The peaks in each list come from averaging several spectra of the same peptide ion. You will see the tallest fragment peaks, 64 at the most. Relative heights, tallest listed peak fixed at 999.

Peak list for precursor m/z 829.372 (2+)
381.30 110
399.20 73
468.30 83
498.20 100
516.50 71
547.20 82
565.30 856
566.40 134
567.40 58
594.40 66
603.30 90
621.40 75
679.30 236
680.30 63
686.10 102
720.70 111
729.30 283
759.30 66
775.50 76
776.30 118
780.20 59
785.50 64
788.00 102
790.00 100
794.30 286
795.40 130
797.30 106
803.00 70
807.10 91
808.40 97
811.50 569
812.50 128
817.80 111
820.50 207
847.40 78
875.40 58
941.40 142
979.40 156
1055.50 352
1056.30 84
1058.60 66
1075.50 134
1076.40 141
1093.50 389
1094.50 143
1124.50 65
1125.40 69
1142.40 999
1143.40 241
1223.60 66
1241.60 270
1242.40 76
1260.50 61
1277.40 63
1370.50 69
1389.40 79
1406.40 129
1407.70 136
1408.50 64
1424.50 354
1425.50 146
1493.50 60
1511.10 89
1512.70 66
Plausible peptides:
1) SLSEVSNM(ox)DNPSFSK (confidence 99%)
Mods: oxidation on M8
Theoretical neutral mass: 1656.7301 Da
Share of listed intensity explained: 76%
Backbone bonds with an ion: 12 of 14
Species: Schizosaccharomyces pombe
Fragment assignments: y3 = 381.30, y4 = 468.30, y5 = 565.30, y6 = 679.30, y7 = 794.30, y8 = 941.40, y9 = 1055.50, y10 = 1142.40, y11 = 1241.60, y11^2 = 621.40, y12 = 1370.50, y12^2 = 686.10, y13^2 = 729.30, b5 = 516.50, b6 = 603.30, b9 = 979.40, b10 = 1093.50, b12 = 1277.40, b13 = 1424.50, y5-18 = 547.20, y7-18 = 776.30, y10-18 = 1124.50, y10-17 = 1125.40, y11-18 = 1223.60, b4-18 = 399.20, b5-18 = 498.20, b8-17 = 847.40, b10-18 = 1075.50, b10-17 = 1076.40, b12-17 = 1260.50, b13-17 = 1407.70, b14-18 = 1493.50, p-18^2 = 820.50, y5 M+1 = 566.40, y6 M+1 = 680.30, y7 M+1 = 795.40, y9 M+1 = 1056.30, b10 M+1 = 1094.50, y10 M+1 = 1143.40, y11 M+1 = 1242.40, b13-17 M+1 = 1408.50, b13 M+1 = 1425.50

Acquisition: Sample source (organism): Schizosaccharomyces pombe. Note that fragmentation was by CID. Fragment masses are of low resolution, good to about 0.5 m/z.